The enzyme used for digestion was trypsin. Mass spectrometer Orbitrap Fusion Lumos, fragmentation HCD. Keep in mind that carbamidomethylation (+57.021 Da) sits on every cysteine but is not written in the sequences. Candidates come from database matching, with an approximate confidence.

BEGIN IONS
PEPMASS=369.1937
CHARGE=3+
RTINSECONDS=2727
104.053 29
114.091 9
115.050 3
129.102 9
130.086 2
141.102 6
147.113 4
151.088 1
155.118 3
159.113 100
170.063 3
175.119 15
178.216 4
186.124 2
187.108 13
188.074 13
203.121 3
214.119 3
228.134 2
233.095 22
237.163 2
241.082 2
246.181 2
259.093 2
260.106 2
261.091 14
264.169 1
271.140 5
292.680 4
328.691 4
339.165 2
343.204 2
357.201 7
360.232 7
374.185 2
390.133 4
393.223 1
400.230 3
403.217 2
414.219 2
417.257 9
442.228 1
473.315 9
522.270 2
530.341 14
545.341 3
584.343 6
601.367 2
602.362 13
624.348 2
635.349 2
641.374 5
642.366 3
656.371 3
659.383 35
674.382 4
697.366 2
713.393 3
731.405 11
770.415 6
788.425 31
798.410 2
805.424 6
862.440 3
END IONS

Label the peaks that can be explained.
{"Imm-M": 104.053, "a2": 159.113, "y1": 175.119, "b2": 187.108, "int(ME-CO)": 233.095, "int(EE-H2O)": 241.082, "int(EE)": 259.093, "int(ME)": 261.091, "int(MEE)": 390.133, "y2-NH3": 400.230, "y2": 417.257, "y3": 530.341, "y4-H2O": 641.374, "y4": 659.383, "y5-H2O": 770.415, "y5": 788.425}

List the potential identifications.
SVMEELK(gg)R (prob. 0.99)